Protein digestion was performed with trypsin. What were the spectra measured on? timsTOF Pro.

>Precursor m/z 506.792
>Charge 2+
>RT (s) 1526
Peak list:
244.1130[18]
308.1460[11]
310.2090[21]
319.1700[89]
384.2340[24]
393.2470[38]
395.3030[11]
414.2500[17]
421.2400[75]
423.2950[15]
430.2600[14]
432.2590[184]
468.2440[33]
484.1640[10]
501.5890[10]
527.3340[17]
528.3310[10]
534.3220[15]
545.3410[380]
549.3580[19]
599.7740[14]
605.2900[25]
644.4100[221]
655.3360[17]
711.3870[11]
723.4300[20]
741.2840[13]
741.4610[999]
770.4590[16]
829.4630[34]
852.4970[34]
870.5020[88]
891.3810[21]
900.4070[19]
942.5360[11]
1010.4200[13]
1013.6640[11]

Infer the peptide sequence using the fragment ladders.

Precursor record: m/z 506.792 | charge 2+ | neutral mass 1011.569 Da.

Reading from the C-terminal end, the y series starts at water plus a proton (19.018):
y? 319.1700: +300.1522 = a gap, left open
y? 432.2590: +113.0890 = L/I
y? 545.3410: +113.0820 = L/I
y? 644.4100: +99.0690 = V
y? 741.4610: +97.0510 = P
y? 870.5020: +129.0410 = E
Interval from the last y ion to the full peptide (MH+): 142.07 = maybe A + A

That gives {142.07}EPVLL{300.1522}; these steps do not settle the rest. Leu and Ile weigh the same, so both are written L.

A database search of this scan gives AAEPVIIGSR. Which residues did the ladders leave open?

The gap of 142.07 is AA, calculated 142.074.
The gap of 300.1522 is GSR, calculated 300.155.
The peptide's calculated mass is 1011.571 Da.

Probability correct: 0.99
Peak identities: 319.1700 -> y3, 414.2500 -> y4-H2O, 423.2950 -> PVII internal, 432.2590 -> y4, 468.2440 -> b5, 527.3340 -> y5-H2O, 545.3410 -> y5, 644.4100 -> y6, 741.4610 -> y7, 852.4970 -> y8-H2O, 870.5020 -> y8